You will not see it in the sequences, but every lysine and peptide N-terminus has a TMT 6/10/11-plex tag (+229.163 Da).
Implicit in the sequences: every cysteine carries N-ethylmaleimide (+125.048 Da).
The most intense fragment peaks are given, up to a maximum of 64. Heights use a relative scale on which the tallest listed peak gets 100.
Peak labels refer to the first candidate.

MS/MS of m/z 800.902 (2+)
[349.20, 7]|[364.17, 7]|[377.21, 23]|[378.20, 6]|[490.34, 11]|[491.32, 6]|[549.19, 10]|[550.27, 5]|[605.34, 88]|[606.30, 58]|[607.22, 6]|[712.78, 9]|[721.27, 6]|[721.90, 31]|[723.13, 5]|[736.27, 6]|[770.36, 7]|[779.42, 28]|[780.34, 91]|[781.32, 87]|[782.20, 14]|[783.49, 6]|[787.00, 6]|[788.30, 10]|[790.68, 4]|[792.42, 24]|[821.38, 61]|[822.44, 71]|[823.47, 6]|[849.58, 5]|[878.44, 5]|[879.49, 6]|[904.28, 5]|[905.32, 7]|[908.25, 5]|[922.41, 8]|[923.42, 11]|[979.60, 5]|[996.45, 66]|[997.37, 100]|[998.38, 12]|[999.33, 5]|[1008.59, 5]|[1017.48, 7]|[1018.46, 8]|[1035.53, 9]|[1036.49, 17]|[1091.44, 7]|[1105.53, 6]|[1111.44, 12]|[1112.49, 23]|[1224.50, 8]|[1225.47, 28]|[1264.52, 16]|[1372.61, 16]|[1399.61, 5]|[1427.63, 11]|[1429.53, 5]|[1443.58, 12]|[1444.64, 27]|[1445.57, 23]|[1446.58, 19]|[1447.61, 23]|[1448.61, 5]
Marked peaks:
ion	m/z
y5	780.34
y7 +TD	996.45
y8 +D	1111.44
y9 +L	1224.50
b1 +F	377.21
b2 +L	490.34
b3 +D	605.34
b5 +TD	821.38
b6 +T	922.41
b7 +I	1035.53
y3-NH3	549.19
y6-NH3	878.44
b7-H2O	1017.48
b7-NH3	1018.46
a1	349.20
b1 13C	378.20
y3-NH3 13C	550.27
Leading candidate: FLDTDTICYR
Probability correct: 99%
Mods: only the fixed ones
Elemental formula: C69[13C]4H110N15[15N]O22S
Calculated mass: 1599.7806 Da
Cleavages seen: 6 of 9
Source protein: ATP synthase mitochondrial F1 complex assembly factor 2 (Atpaf2, Q91YY4)
Residues: 134-143
Protein's organism: Mus musculus
Neutral mass: 1599.789 Da
Order not fixed by the main ion series: T4-D5, C8-R10

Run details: The biological source of the sample is Mus musculus. Proteolysis: trypsin. Spectra were recorded on LTQ Orbitrap Velos using CID fragmentation. Fragments were measured at unit resolution, so match them within 0.5 m/z.